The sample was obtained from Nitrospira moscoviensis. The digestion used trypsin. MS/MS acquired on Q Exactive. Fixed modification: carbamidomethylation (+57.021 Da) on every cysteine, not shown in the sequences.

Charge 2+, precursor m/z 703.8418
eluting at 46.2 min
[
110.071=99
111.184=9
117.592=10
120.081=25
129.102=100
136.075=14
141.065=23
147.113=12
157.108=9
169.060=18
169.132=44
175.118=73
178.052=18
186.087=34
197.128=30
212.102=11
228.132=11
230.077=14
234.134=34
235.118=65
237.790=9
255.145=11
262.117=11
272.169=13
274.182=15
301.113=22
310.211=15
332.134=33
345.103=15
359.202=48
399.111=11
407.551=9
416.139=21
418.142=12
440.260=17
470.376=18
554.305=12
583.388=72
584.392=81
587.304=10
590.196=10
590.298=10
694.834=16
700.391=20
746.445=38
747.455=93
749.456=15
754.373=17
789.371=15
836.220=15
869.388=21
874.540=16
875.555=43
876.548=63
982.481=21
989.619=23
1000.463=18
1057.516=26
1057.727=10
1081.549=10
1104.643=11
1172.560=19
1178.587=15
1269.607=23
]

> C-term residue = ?
Arginine, symbol R.

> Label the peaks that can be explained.
y1 +R	175.118
y2 +P	272.169
y3 +S	359.202
y5 +ID	587.304
y6 +L	700.391
y9 +GNW	1057.516
y10 +D	1172.560
y11 +P	1269.607
b2 +HP	235.118
y1-H2O	157.108
y2-NH3	255.145
b3-H2O	332.134
p-H2O 2+	694.834
H immonium	110.071

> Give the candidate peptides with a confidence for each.
HPDGNWLIDSPR (firm)